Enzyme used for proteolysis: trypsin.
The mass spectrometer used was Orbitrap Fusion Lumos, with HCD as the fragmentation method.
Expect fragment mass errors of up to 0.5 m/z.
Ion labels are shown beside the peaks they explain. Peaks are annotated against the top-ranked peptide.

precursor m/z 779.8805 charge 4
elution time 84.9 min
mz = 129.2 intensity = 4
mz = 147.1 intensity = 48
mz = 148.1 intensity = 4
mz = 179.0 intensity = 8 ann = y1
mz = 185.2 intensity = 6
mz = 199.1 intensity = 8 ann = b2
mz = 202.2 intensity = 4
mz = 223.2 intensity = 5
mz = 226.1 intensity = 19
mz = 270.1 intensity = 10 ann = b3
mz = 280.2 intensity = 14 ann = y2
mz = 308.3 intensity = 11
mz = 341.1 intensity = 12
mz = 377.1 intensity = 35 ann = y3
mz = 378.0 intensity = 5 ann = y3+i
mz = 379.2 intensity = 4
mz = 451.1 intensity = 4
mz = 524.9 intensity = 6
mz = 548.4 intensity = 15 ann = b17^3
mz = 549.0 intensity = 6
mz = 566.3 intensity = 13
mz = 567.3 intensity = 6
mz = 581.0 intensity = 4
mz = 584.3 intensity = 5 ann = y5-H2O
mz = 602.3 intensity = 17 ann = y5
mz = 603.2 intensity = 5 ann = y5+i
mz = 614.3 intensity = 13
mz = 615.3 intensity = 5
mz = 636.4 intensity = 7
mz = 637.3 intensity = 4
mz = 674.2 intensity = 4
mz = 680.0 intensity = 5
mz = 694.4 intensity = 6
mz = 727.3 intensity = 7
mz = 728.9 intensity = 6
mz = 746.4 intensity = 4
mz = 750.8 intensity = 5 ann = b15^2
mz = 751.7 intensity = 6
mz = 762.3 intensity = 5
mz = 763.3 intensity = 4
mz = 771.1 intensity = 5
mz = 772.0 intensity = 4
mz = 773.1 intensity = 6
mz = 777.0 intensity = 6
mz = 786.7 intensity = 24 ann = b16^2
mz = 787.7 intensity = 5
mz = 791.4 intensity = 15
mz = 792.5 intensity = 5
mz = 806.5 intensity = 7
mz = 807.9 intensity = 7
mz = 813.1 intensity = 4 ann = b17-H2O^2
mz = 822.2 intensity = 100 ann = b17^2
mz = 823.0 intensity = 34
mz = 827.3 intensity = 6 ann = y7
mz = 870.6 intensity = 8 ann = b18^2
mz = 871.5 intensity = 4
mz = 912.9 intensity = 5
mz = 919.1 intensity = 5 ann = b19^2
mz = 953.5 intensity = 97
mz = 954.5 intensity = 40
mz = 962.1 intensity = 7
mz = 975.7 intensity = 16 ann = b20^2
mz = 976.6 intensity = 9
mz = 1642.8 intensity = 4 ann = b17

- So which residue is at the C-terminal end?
  C (cysteine).

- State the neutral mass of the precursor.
  M = (m/z − 1.00728) × 4 = 3115.493 Da.

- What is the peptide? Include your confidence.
  1. TPAQLAGHMQTHLGGAAPPIPGDAPQPQPTC[+57.0215], very strong

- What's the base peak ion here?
  The peak at m/z 822.2 is b17^2: the first 17 residues (TPAQLAGHMQTHLGGAA), charge 2+.

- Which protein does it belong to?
  Myc-associated zinc finger protein (Maz, A0A0U1RNL9), residues 463 to 493.

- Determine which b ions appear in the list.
  b2, b3, b15, b16, b17, b18, b19 and b20.